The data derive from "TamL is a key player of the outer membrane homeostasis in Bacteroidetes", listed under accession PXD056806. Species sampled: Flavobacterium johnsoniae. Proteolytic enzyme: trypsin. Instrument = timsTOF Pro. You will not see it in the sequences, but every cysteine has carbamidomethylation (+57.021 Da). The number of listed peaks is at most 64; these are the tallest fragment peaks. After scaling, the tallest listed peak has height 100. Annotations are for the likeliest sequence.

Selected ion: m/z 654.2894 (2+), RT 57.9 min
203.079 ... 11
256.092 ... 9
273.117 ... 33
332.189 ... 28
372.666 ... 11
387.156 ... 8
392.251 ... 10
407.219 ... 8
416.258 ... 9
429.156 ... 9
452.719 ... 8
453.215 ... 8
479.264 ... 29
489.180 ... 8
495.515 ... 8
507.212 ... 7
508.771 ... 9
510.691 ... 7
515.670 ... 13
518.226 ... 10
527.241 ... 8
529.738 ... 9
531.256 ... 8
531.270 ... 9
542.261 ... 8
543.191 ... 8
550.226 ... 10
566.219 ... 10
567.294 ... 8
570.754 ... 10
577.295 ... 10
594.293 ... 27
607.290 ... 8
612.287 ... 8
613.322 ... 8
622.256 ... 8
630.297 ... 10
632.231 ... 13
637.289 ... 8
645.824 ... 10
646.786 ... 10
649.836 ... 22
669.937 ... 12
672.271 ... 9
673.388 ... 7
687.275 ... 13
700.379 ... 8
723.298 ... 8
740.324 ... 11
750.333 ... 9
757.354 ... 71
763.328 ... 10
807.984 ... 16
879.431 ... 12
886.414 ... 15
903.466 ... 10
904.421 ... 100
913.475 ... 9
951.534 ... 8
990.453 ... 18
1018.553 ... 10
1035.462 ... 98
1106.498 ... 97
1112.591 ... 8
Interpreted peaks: 256.092 b3-NH3 | 273.117 b3 | 332.189 y3 | 452.719 y7^2 | 479.264 y4 | 518.226 y8^2 | 594.293 y5 | 740.324 y6-NH3 | 757.354 y6 | 886.414 y7-H2O | 904.421 y7 | 1035.462 y8 | 1106.498 y9
Best hit: NSAMFYDFNAK (secure)
Mods: none
Chemical formula: C59H82N14O18S
Mass error: -0.7 ppm
Bonds covered: 7 of 10
Neutral mass: 1306.564 Da